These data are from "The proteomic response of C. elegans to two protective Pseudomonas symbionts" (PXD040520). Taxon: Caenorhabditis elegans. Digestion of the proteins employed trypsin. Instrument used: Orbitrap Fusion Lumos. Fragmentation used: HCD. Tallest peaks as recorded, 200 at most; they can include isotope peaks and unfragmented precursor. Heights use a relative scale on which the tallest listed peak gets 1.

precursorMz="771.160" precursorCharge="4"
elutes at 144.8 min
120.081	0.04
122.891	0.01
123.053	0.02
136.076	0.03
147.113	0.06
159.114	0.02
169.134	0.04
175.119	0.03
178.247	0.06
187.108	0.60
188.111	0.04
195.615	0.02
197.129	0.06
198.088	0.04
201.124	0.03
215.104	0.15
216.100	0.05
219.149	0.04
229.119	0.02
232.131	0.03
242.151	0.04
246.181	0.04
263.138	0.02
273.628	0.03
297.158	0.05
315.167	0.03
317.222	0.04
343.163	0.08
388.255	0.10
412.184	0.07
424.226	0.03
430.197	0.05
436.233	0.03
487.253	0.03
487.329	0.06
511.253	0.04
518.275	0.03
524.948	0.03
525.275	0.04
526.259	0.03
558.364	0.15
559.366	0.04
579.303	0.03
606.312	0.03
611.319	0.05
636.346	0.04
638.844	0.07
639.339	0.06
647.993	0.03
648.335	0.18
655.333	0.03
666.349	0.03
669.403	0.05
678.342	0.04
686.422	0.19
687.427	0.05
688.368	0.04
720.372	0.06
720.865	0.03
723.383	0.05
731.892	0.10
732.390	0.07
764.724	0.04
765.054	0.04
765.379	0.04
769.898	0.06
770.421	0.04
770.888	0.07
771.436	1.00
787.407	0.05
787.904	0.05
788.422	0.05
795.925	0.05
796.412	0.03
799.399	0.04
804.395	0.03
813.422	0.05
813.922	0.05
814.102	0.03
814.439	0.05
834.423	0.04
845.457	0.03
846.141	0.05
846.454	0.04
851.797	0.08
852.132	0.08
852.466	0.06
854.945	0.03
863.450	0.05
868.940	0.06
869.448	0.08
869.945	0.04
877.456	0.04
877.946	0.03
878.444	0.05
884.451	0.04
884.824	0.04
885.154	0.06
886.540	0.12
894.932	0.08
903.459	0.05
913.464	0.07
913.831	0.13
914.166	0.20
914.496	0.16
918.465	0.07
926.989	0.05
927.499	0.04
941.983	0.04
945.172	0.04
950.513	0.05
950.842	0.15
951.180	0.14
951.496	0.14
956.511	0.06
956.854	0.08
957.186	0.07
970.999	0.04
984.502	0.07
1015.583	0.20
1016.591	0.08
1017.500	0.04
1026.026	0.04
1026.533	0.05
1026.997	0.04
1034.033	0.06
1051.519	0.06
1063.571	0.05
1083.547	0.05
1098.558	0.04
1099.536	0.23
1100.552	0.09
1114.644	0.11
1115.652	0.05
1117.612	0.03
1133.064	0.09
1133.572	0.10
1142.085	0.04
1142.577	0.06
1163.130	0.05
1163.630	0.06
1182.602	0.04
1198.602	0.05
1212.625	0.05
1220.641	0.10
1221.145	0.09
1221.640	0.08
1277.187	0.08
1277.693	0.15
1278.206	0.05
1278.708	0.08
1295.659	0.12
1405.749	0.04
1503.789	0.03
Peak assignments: 136.076 -> imm. Y; 147.113 -> y1; 159.114 -> y3^2; 187.108 -> a2; 188.111 -> a2+i; 198.088 -> int QS-18; 201.124 -> int TV; 215.104 -> b2; 216.100 -> int QS; 229.119 -> int LD; 242.151 -> int LQ; 246.181 -> y2; 263.138 -> int YV; 315.167 -> a3; 317.222 -> y3; 343.163 -> b3; 388.255 -> y4; 412.184 -> b4-18; 430.197 -> b4; 487.329 -> y5; 511.253 -> b5-18; 558.364 -> y6; 559.366 -> y6+i; 669.403 -> y7-17; 686.422 -> y7; 687.427 -> y7+i; 799.399 -> b21^3; 814.102 -> y22^3; 814.439 -> y22^3+i; 851.797 -> y23^3; 852.132 -> y23^3+i; 852.466 -> y23^3+2i; 877.456 -> y16-17^2; 884.824 -> y24^3; 885.154 -> y24^3+i; 886.540 -> y9; 913.831 -> y25^3; 914.166 -> y25^3+i; 914.496 -> y25^3+2i; 956.511 -> y26^3; 956.854 -> y26^3+i; 957.186 -> y26^3+2i; 984.502 -> b17^2; 1015.583 -> y10; 1016.591 -> y10+i; 1034.033 -> b18^2; 1098.558 -> b19^2; 1114.644 -> y11; 1115.652 -> y11+i; 1133.064 -> b20-18^2; 1133.572 -> b20-18^2+i; 1142.085 -> b20^2; 1142.577 -> b20^2+i; 1163.130 -> y21^2; 1163.630 -> y21^2+i; 1198.602 -> b21^2; 1220.641 -> y22^2; 1221.145 -> y22^2+i; 1221.640 -> y22^2+2i; 1277.187 -> y23^2; 1277.693 -> y12; 1278.708 -> y12+i; 1405.749 -> y13
Likeliest peptide: DVQSVLDTVTRPDHLQYVESLQAVAAVK 99%
Mods: none; Formula: C135H221N37O45; Theoretical neutral mass: 3080.6142 Da; Share of listed intensity explained: 47%; From protein: Eukaryotic translation initiation factor 3 subunit A (egl-45, P34339); Location: 416-443; Stretches of unproven order: D1-V2, T8-L15